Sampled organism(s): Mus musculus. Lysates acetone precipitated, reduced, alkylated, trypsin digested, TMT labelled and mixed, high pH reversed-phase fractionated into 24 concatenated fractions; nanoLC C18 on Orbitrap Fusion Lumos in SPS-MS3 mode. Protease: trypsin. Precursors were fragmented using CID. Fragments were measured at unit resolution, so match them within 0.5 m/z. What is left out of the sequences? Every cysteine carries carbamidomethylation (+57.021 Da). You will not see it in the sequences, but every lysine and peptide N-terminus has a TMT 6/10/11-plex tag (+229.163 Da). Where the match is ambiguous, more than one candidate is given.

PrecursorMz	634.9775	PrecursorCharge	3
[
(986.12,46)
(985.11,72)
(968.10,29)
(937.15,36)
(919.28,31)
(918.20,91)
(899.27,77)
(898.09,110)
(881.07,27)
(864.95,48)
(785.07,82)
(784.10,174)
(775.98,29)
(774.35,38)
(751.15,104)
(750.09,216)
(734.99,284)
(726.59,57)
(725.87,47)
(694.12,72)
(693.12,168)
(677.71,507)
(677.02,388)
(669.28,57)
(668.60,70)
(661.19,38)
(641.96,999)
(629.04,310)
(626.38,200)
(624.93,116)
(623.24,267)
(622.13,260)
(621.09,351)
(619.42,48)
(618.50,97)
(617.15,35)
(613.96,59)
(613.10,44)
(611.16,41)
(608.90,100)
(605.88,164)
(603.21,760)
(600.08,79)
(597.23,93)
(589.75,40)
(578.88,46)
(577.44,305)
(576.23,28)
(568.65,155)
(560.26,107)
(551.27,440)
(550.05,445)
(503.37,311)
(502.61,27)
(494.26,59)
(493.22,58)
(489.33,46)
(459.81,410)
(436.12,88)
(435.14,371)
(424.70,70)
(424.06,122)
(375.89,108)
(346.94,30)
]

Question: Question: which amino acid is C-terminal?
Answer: Arginine, i.e. R.

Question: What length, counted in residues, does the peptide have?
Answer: Its length is 16 residues.

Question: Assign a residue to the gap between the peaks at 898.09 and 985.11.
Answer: Gap of 87.02 observed, consistent with residue mass 87.03 for serine (S).

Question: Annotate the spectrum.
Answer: y3 at 435.14, y4 at 550.05, y5 at 621.09, y6 at 784.10, y7 at 898.09, y8 at 985.11, y8++ at 493.22, y10++ at 577.44, y11++ at 605.88, b5 at 693.12, b6 at 750.09, b8 at 918.20, b8++ at 459.81, b9++ at 503.37, b10++ at 560.26, b11++ at 641.96, b12++ at 677.71, b13++ at 734.99, prec-H2O+++ at 629.04, y3 13C at 436.12, b5 13C at 694.12, b6 13C at 751.15, y6 13C at 785.07, y7 13C at 899.27, b8 13C at 919.28, y8 13C at 986.12

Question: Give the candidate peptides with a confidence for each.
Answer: {"ASYAAGPASNYADPYR": "almost certain"}

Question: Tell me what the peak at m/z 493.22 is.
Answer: For m/z 493.22, the assignment is y8++: the last 8 residues (SNYADPYR), charge 2+.